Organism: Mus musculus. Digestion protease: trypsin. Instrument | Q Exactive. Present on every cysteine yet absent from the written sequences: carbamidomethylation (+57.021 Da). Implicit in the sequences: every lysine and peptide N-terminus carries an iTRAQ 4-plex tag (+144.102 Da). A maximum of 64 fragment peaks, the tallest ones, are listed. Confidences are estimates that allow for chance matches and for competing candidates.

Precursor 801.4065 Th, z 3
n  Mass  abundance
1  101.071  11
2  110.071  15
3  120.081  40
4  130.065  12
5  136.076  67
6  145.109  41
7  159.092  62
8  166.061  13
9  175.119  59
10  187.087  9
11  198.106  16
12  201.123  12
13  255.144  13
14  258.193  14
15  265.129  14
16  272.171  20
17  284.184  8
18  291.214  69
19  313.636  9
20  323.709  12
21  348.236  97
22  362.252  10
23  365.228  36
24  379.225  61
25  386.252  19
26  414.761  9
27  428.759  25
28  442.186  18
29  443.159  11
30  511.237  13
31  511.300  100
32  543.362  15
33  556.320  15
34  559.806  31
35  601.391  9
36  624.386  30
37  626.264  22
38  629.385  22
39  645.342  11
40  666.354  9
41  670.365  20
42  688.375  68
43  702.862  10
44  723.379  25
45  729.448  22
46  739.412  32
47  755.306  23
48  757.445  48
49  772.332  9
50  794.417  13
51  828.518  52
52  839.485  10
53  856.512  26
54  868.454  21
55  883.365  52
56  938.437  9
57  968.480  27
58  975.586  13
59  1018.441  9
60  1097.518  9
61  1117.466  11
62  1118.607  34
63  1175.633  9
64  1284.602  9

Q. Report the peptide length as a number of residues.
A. It has 18 residues.

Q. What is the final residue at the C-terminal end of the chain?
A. Residue: lysine (K).

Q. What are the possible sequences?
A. RISQQVFDGNNMEDIYGK, secure, 99%

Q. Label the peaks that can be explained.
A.
| m/z | ion |
|---|---|
| 101.071 | imm Q |
| 120.081 | imm F |
| 136.076 | imm Y |
| 145.109 | cleaved tag |
| 201.123 | int. IS |
| 291.214 | y1 |
| 348.236 | y2 |
| 379.225 | b5++ |
| 428.759 | b6++ |
| 511.300 | y3 |
| 559.806 | b8++ |
| 601.391 | a4 |
| 624.386 | y4 |
| 629.385 | b4 |
| 645.342 | b10++ |
| 729.448 | a5 |
| 739.412 | y5 |
| 757.445 | b5 |
| 828.518 | a6 |
| 839.485 | b6-NH3 |
| 856.512 | b6 |
| 868.454 | y6 |
| 1118.607 | b8 |
| 1175.633 | b9 |
| 1284.602 | y10 |